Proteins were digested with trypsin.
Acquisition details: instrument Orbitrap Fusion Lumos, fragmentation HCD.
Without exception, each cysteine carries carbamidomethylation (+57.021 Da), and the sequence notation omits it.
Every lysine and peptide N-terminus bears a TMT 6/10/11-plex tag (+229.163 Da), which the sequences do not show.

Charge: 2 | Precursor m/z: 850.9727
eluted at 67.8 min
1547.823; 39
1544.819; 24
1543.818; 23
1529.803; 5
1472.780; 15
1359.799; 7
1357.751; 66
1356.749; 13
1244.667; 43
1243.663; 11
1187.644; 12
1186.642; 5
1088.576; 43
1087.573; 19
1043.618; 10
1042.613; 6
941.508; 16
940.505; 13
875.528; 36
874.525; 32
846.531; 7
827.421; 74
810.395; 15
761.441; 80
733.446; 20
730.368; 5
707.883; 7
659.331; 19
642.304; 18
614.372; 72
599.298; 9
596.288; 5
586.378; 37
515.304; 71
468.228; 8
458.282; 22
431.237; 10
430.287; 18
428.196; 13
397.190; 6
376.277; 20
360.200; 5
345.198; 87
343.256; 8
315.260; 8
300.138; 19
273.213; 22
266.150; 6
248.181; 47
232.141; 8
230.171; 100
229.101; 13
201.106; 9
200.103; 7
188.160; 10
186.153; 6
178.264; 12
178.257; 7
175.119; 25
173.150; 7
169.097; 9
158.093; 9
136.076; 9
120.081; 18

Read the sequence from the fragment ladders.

Precursor m/z 850.9727, charge 2+, neutral mass 1699.931 Da.

From the C-terminus, the y series, with water plus one proton (19.018) as its origin:
y1 175.119: +156.101 = R
y2 232.141: +57.022 = G
y3 360.200: +128.059 = Q
y4 431.237: +71.037 = A
y6 659.331: +228.094 = maybe D + L/I, or E + V, or M + P, or N + N; order not shown
y7 730.368: +71.037 = A
y8 827.421: +97.053 = P
y9 940.505: +113.084 = L/I
y10 1087.573: +147.068 = F
y11 1186.642: +99.069 = V
y12 1243.663: +57.021 = G
y13 1356.749: +113.086 = L/I
Last y ion to whole peptide (MH+): 344.19 = D with the terminal +229.16

The b-ion series, read from the N-terminus, with a start of 1.007 (one proton):
b1 345.198: +344.191 = D with the terminal +229.16
b2 458.282: +113.084 = L/I
b3 515.304: +57.022 = G
b4 614.372: +99.068 = V
b5 761.441: +147.069 = F
b6 874.525: +113.084 = L/I
b8 1042.613: +168.088 = maybe A + P; order not shown

Together the steps give DLGVFLPA<gap 228.094>AQGR, with each open stretch written as its mass. Mass does not tell L from I, so L stands for either.

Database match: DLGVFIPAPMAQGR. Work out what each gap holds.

228.094 Da is PM, whose residues add up to 228.093.
The peptide's calculated mass is 1699.928 Da.

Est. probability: 0.99
Fragment assignments: y1 175.119 | y2 232.141 | y3 360.200 | y4 431.237 | y6 659.331 | y7 730.368 | y8 827.421 | y9 940.505 | y10 1087.573 | y11 1186.642 | y12 1243.663 | y13 1356.749 | b1 345.198 | b2 458.282 | b3 515.304 | b4 614.372 | b5 761.441 | b6 874.525 | b8 1042.613 | y1-NH3 158.093 | y6-NH3 642.304 | y8-NH3 810.395 | a2 430.287 | a4 586.378 | a5 733.446 | a6 846.531 | PA internal 169.097 | AQ internal 200.103 | PM-CO internal 201.106 | PM internal 229.101 | PAP internal 266.150 | APM internal 300.138 | PAPM internal 397.190 | PMAQ internal 428.196 | PAPMA internal 468.228 | PAPMAQ internal 596.288 | Imm-F 120.081 | intact tag 230.171 | b6 isotope 875.528